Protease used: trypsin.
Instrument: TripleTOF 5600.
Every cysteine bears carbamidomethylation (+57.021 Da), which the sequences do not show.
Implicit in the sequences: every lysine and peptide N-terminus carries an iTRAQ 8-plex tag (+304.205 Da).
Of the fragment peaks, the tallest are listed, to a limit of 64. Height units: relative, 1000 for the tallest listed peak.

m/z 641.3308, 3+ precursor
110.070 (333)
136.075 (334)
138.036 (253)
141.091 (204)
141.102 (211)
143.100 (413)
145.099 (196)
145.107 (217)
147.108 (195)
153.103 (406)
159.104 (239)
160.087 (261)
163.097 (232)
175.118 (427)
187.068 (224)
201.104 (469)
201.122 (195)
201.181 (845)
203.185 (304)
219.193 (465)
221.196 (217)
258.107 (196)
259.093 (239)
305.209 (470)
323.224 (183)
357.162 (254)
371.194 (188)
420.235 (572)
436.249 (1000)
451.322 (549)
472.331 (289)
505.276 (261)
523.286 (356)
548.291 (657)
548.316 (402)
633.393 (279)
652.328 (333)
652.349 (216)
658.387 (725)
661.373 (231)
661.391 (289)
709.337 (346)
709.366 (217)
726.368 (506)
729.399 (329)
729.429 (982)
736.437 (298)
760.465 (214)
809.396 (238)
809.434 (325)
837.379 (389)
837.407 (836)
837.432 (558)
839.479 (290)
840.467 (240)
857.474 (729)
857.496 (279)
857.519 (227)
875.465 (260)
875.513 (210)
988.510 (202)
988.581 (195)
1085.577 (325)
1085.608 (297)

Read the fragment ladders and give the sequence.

For precursor m/z 641.3308 and charge 3+: neutral mass 1920.971 Da.

Take water plus a proton (19.018) as the start and read the y series from the C-terminus:
y1 175.118: +156.100 = R
y? 472.331: +297.213 = residues not identified by this step
y? 658.387: +186.056 = a gap that could be A + D, or E + G
y? 729.429: +71.042 = A
y? 857.474: +128.045 = Q
y? 988.510: +131.036 = M
y? 1085.577: +97.067 = P
Whole peptide (MH+) minus the last y ion: 836.40 = residues not identified by this step

b ions, from the N-terminus, starting at a proton (1.007):
b1 436.249: +435.242 = M with the terminal +304.21
b2 523.286: +87.037 = S
b3 652.328: +129.042 = E
b4 709.337: +57.009 = G
b5 837.407: +128.070 = Q

Putting the steps together: MSEGQPMQA{186.056}{297.213}R. This is not a full sequence.

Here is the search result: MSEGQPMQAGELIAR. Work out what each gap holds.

Gap 186.056 -> GE (186.064)
Gap 297.213 -> LIA (297.205)
Peptide mass: 1920.970 Da (calculated).

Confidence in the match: 0.99
Explained peaks: b1 = 436.249; y7 = 729.429; b5 = 837.407; y8 = 857.474; y6 = 658.387; y8-H2O++ = 420.235; y1 = 175.118; b2 = 523.286; b4 = 709.337; b3 = 652.328; y10 = 1085.577; y8-H2O = 839.479; y4 = 472.331; b2-H2O = 505.276; y8-NH3 = 840.467; y9 = 988.510; int(AGE) = 258.107; int(AGEL) = 371.194